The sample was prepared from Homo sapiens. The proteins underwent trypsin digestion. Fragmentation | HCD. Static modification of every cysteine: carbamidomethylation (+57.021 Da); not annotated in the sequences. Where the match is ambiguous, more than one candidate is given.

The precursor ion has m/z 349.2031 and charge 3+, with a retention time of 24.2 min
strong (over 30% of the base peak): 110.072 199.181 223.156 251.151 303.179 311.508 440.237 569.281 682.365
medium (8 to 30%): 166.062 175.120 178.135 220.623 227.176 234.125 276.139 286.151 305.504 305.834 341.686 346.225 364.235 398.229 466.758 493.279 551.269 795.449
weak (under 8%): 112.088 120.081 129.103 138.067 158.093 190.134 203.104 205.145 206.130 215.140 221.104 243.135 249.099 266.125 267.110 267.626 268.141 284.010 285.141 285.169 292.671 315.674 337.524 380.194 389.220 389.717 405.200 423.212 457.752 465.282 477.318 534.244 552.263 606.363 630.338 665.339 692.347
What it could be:
#1 LHLIQ(deam)HQR (50%)
#2 IHLIQ(deam)HQR (50%)
The I/L forms fit the peaks equally well.
Assignments (top candidate): 110.072: immonium H | 112.088: immonium R-NH3 | 158.093: y1-NH3 | 175.120: y1 | 199.181: internal LI-CO | 215.140: internal IQ(deam)-CO | 220.623: y3^2 | 223.156: a2 | 227.176: internal LI | 243.135: internal IQ(deam) | 251.151: b2 | 266.125: internal HQ | 267.110: internal Q(deam)H | 285.141: y4^2 | 285.169: y2-H2O | 286.151: y2-NH3 | 303.179: y2 | 311.508: y7^3 | 341.686: y5^2 | 346.225: b3-H2O | 364.235: b3 | 380.194: internal IQ(deam)H | 389.717: y6-NH3^2 | 398.229: y6^2 | 423.212: y3-NH3 | 440.237: y3 | 466.758: y7^2 | 477.318: b4 | 493.279: internal HLIQ(deam) | 551.269: y4-H2O | 569.281: y4 | 606.363: b5 | 665.339: y5-NH3 | 682.365: y5 | 795.449: y6